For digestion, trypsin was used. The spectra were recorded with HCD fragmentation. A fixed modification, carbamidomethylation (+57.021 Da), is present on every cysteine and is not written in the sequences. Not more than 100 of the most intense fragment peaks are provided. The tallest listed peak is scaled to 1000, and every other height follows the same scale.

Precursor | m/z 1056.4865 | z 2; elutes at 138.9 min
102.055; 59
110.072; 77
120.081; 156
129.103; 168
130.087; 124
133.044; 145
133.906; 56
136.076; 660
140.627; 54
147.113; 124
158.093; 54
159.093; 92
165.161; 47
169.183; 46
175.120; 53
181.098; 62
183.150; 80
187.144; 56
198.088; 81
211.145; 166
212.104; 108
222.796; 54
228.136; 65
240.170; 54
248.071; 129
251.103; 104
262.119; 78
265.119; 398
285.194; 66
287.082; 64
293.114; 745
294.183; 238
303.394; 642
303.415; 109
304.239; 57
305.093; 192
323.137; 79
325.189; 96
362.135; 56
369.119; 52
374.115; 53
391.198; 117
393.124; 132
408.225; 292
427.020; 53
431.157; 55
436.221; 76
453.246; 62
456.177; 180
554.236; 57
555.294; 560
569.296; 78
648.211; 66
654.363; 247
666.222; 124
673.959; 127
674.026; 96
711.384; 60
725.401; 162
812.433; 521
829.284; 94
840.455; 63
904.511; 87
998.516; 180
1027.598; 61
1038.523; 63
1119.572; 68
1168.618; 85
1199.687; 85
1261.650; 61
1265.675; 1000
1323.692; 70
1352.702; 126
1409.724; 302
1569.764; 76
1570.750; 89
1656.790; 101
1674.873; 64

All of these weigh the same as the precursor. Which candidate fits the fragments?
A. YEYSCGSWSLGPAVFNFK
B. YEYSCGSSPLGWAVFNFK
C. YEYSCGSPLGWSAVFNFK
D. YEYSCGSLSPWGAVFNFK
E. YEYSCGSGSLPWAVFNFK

C. Matched b and y ions per candidate: 13 for A, 13 for B, 16 for C, 13 for D and 13 for E.

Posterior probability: 99%
Identified fragments: 147.113 (y1); 294.183 (y2); 408.225 (y3); 555.294 (y4); 654.363 (y5); 725.401 (y6); 812.433 (y7); 998.516 (y8); 1168.618 (y10); 1265.675 (y11); 1352.702 (y12); 1409.724 (y13); 1569.764 (y14); 1656.790 (y15); 293.114 (b2); 456.177 (b3); 129.103 (y1-H2O); 130.087 (y1-NH3); 391.198 (y3-NH3); 829.284 (b7-H2O); 265.119 (a2); 183.150 (internal-PL-CO); 211.145 (internal-PL); 248.071 (internal-SC); 251.103 (internal-YS); 262.119 (internal-FN); 287.082 (internal-SCG-H2O); 305.093 (internal-SCG); 102.055 (immonium E); 120.081 (immonium F); 133.044 (immonium C(cam)); 136.076 (immonium Y); 159.093 (immonium W)